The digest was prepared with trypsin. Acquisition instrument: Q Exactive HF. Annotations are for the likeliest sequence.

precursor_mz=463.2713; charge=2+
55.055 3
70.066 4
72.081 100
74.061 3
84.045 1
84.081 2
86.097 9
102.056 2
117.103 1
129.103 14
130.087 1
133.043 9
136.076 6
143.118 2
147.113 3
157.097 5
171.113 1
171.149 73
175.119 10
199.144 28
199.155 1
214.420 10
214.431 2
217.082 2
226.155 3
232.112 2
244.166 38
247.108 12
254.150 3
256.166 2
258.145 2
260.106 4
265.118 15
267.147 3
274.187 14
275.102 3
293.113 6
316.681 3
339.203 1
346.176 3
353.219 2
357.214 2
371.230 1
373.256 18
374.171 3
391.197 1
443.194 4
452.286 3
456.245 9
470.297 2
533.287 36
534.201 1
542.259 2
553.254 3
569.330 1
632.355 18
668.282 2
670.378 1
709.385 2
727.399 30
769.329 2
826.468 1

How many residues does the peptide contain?
Residue count: 8.

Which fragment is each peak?
y1 (147.113) | y2 (244.166) | y6 (727.399) | y7 (826.468) | b2 (199.144) | y1-H2O (129.103) | y1-NH3 (130.087) | y2-H2O (226.155) | y6-H2O (709.385) | a2 (171.149) | imm. P (70.066) | imm. V (72.081) | imm. E-H2O (84.045) | imm. K-NH3 (84.081) | imm. E (102.056)

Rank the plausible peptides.
VVPEEKPK
Probability: 95%
Likely co-fragmented peptide: GVTDC(+57.02)FAR, 2+, precursor 463.21. Ions: b2 (157.097) | y1 (175.119) | b3 (258.145) | y4 (553.254) | y5 (668.282) | y6 (769.329)